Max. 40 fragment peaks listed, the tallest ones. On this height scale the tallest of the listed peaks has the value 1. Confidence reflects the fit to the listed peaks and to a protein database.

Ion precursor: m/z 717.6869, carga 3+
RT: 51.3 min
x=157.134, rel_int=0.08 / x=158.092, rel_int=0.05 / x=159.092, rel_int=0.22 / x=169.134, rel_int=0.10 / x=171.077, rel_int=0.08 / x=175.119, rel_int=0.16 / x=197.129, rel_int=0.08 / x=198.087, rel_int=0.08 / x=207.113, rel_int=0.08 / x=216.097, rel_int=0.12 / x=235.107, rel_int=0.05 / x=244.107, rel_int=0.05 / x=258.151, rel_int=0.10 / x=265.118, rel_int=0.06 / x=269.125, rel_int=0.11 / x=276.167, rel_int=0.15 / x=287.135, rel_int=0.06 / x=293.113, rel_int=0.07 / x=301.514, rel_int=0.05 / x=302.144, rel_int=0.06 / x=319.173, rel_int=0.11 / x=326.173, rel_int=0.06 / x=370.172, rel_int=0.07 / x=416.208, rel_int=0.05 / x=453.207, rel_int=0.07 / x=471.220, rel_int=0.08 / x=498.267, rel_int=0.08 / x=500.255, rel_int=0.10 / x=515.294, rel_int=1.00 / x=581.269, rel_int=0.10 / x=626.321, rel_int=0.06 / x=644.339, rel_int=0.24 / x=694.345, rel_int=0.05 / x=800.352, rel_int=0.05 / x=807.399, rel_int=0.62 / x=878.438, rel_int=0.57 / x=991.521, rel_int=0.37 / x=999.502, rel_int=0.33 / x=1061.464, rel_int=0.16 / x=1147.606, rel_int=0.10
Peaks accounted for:
y(1) +R 175.119
y(3) +SG 319.173
y(5) +PV 515.294
y(5)++ 258.151
y(6) +E 644.339
y(7) +Y 807.399
y(8) +A 878.438
y(9) +L 991.521
y(11) +GV 1147.606
b(2) +[+57.0215]-AS 216.097
b(3) +A 287.135
b(11) 1061.464
y(1)-NH3 158.092
y(3)-NH3 302.144
y(5)-NH3 498.267
y(6)-H2O 626.321
b(2)-H2O 198.087
b(3)-H2O 269.125
b(4)-H2O 370.172
b(5)-H2O 471.220
b(9)-H2O 800.352
internal-PV-CO 169.134
internal-PV 197.129
internal-AY-CO 207.113
internal-AY 235.107
internal-GW 244.107
internal-YE-CO 265.118
internal-YE 293.113
internal-EPV 326.173
Imm-W 159.092
Top candidate: [+57.0215]-ASATTQGSGWGVLAYEPVSGR
ID confidence: 70%
Also possible: something else [30%]
Neutral mass: 2150.039 Da

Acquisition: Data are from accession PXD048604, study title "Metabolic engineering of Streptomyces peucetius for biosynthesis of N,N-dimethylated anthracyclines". Species: Streptomyces peucetius subsp. caesius. Protease: trypsin. Instrument: Q Exactive HF (fragmentation by HCD).